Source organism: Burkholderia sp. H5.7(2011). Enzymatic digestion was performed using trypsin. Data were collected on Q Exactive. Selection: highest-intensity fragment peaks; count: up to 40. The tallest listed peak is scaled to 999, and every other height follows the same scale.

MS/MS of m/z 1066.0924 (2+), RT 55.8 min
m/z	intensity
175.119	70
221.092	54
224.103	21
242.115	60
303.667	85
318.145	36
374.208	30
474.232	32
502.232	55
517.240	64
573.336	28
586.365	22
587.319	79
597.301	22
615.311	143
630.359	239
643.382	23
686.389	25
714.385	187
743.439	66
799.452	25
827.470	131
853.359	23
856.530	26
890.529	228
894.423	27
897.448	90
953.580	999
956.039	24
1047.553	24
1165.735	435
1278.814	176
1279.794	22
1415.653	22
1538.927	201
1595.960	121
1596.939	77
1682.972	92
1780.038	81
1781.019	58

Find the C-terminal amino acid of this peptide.
Arginine, written R.

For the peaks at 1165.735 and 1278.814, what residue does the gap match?
That is a gap of 113.079, so it matches leucine or isoleucine (L/I) (residue mass 113.084).

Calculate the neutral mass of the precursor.
(m/z − 1.00728) × 2 = 2130.170 Da.

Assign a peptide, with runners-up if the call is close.
YGMPSGPYLVLPLLGPSTLR (prob. 99%)

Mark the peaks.
175.119 [y1], 221.092 [b2], 224.103 [int. PSG-H2O], 242.115 [int. PSG], 318.145 [int. GPY], 374.208 [int. PYL], 502.232 [int. PSGPY], 573.336 [y5], 586.365 [int. PYLVL], 615.311 [int. PSGPYL], 630.359 [y6], 743.439 [y7], 853.359 [b8], 856.530 [y8], 890.529 [y17^2], 953.580 [y9], 956.039 [y18^2], 1165.735 [y11], 1278.814 [y12], 1538.927 [y14], 1595.960 [y15], 1682.972 [y16], 1780.038 [y17]

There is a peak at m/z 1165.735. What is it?
The identity of the m/z 1165.735 peak is y11: the last 11 residues (VLPLLGPSTLR), charge 1+.